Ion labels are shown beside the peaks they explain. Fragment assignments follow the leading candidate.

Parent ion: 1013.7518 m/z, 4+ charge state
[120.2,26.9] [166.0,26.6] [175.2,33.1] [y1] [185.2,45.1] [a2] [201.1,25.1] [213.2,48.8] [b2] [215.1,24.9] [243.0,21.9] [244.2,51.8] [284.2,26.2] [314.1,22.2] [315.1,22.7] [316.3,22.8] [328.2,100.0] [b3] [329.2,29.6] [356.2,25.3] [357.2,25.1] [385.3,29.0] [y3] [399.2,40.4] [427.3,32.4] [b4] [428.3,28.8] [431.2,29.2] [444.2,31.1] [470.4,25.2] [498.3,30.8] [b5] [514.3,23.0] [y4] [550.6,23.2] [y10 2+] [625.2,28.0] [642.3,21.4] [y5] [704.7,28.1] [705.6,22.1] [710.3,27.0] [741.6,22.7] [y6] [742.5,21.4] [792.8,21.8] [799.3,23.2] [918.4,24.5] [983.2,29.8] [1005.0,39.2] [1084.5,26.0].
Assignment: LVDVAQDLVVTEDDC[Carbamidomethyl]GTH[Oxidation]EGILM[Oxidation]TPVIEGGDVKEPLR
Match confidence: 0.25
Other candidates: n/a
Observed mass: 4050.978 Da

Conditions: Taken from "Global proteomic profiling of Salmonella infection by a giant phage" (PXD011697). The sample: organism: Salmonella enterica serovar Typhimurium; material: cells; medium: M9CA medium with glucose. Protease for the digest: trypsin. Instrument used: Orbitrap Fusion Lumos. MS2 resolution: low (0.5 m/z tolerance).